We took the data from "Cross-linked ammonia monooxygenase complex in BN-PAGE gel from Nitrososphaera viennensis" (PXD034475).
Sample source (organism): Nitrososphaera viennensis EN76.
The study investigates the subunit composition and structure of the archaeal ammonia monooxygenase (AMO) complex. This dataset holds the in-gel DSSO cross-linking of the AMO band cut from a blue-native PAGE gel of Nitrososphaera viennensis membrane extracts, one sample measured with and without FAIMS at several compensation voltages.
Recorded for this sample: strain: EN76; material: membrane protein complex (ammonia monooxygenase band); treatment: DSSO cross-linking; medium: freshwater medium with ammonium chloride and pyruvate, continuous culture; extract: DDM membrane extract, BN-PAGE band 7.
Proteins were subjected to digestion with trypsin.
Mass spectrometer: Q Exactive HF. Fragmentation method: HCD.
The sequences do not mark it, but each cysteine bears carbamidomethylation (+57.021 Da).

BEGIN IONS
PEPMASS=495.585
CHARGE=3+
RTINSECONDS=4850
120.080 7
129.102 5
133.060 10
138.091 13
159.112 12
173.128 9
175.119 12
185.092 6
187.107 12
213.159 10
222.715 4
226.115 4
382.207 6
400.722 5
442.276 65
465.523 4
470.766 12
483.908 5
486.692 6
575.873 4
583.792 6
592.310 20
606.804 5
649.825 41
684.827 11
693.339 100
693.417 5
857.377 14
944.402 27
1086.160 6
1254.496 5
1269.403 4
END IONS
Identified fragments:
- 159.112: a2
- 175.119: y1
- 187.107: b2
- 442.276: y4
- 470.766: y8++
- 583.792: y10-NH3++
- 592.310: y10++
- 649.825: y11++
- 684.827: y12-NH3++
- 693.339: y12++
Sequences that fit:
- VSDQDLNRDPAVR (0.99)
Modifications: none | Calculated mass: 1483.7379 Da | Share of listed intensity explained: 64% | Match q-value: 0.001 | Cleavage: one end was not made by the enzyme